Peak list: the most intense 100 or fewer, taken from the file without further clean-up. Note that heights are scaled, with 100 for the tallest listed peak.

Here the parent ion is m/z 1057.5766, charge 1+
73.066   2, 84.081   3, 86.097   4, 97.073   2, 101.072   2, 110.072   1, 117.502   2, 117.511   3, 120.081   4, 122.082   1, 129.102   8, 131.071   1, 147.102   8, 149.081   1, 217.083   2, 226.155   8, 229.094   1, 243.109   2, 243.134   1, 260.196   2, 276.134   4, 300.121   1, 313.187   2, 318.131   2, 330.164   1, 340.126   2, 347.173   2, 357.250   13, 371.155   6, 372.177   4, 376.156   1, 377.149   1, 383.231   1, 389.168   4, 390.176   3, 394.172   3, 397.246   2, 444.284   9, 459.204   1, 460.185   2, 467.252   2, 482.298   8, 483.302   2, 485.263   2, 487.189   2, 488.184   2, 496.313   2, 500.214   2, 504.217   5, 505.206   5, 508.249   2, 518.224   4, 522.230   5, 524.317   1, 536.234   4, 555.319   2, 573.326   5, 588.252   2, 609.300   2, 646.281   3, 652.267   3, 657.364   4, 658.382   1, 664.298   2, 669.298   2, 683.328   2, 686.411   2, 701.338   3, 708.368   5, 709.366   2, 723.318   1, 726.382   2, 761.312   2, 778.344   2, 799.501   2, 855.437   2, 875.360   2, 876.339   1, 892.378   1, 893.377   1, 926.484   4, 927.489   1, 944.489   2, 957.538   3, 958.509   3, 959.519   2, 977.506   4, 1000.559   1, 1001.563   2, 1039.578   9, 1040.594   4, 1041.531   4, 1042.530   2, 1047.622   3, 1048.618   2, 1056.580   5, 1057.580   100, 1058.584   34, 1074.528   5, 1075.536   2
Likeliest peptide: EELIESPKL
Posterior probability: 0.99
Could also be: nothing close
Formula: C47H80N10O17
Calculated mass: 1056.5703 Da
Precursor mass error: -0.9 ppm
Explained intensity: 49%
Neutral mass: 1056.569 Da
Stretches of unproven order: none
Assignments:
260.196  y2
357.250  y3
444.284  y4
573.326  y5
686.411  y6
799.501  y7
372.177  b3
485.263  b4
701.338  b6
926.484  b8
555.319  y5-18
467.252  b4-18
683.328  b6-18
1039.578  p-18
1057.580  p
313.187  internal SPK
84.081  imm. K-17
86.097  imm. L/I
927.489  b8 iso1
1058.584  p iso1

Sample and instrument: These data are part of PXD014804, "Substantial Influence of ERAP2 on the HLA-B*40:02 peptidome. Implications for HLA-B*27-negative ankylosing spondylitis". This sample is of Homo sapiens origin. Sample conditions: strain: HMy2.C1R transfected with HLA-B*40:02; material: B lymphoblastoid cells; extract: HLA class I-bound peptides (W6/32 immunoaffinity, acid elution). Enzyme field: none; sample not digested. Mass spectrometer Q Exactive, fragmentation HCD.